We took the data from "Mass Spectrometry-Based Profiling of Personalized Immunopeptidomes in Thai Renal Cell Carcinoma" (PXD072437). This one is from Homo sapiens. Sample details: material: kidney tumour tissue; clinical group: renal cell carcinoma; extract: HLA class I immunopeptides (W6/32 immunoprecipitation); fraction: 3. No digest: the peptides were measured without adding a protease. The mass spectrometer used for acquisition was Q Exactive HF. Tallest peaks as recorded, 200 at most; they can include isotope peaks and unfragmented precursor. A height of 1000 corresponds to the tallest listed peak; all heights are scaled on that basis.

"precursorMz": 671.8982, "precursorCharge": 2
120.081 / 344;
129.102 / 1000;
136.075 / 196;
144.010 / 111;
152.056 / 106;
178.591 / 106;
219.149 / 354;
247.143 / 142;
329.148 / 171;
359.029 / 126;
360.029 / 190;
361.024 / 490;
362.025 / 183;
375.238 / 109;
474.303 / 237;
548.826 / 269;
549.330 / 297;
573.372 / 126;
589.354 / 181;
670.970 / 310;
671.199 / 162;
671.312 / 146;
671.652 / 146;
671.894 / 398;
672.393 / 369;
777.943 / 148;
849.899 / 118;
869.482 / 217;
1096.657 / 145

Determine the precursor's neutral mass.
1341.782 Da, i.e. (m/z − 1.00728) × 2.

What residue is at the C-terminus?
Phenylalanine, written F.

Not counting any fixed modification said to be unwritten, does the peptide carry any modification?
None.

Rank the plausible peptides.
FVKVVKNKAYF - confident

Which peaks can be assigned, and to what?
671.894 (parent^2); 672.393 (parent^2 13C); 219.149 (a2); 120.081 (imm(F)); 549.330 (y9^2 13C); 548.826 (y9^2); 474.303 (b4); 869.482 (y7); 136.075 (imm(Y)); 589.354 (b10^2); 329.148 (y2); 1096.657 (y9); 247.143 (b2); 573.372 (b5); 375.238 (b3)